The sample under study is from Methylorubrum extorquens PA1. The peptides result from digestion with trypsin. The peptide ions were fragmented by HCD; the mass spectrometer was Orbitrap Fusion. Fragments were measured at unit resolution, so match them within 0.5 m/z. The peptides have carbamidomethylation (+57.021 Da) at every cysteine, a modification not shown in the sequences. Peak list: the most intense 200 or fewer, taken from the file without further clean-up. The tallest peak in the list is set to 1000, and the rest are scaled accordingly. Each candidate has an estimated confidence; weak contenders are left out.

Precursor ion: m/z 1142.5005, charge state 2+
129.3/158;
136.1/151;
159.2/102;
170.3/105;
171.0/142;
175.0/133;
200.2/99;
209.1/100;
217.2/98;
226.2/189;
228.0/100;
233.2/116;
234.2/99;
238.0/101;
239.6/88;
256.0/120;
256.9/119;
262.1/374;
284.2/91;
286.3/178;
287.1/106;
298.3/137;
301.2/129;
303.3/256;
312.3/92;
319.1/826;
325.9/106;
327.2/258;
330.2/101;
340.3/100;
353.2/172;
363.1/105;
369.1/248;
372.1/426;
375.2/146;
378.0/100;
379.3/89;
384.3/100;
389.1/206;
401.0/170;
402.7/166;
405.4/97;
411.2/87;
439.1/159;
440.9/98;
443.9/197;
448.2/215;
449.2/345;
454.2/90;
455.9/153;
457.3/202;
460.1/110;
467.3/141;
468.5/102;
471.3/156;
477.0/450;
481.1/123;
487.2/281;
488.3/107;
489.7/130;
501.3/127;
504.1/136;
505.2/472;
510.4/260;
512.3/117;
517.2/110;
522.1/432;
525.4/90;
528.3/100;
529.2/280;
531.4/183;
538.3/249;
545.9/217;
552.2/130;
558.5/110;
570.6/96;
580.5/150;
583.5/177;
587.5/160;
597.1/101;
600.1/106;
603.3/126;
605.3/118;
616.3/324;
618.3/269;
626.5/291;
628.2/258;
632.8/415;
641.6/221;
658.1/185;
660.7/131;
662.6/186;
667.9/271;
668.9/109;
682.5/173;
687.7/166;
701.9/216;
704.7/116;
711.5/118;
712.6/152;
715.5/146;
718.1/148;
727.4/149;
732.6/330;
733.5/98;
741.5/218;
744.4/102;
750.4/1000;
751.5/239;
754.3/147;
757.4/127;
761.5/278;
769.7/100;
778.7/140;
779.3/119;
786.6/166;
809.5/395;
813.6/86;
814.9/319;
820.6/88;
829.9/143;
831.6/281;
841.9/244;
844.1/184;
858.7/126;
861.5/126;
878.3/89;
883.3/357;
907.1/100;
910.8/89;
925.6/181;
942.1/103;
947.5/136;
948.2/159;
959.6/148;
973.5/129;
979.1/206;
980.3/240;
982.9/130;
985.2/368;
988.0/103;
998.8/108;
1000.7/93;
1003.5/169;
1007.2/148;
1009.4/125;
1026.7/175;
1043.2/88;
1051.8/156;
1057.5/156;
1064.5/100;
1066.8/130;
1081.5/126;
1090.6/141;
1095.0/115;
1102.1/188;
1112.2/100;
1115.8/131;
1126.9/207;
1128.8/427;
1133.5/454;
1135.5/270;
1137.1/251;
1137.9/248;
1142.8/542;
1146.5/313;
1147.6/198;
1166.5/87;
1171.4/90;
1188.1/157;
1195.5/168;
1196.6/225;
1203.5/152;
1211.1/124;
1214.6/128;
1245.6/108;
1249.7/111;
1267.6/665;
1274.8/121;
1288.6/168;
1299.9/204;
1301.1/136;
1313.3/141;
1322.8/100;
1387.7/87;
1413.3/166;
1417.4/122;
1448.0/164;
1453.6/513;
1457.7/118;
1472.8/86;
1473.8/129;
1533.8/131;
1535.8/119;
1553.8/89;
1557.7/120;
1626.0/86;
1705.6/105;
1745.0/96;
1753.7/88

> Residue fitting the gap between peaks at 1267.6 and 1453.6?
The match is tryptophan (W): gap 186.0, residue mass 186.1.

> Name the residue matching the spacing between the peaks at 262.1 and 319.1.
The difference is 57.0, which corresponds to glycine (G), residue mass 57.0.

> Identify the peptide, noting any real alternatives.
NFGWQVVWADTDDPDSFER (high)

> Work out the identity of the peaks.
159.2: imm. W
262.1: b2+
301.2: b3-H2O+
319.1: b3+
487.2: b4-H2O+
505.2: b4+
538.3: y4+
616.3: b5-NH3+
750.4: y6+
751.5: y6+ isotope
1081.5: y9+
1133.5: precursor-H2O++
1267.6: y11+
1453.6: y12+

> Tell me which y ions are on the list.
y4, y6, y9, y11 and y12.

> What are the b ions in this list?
b2, b3 and b4.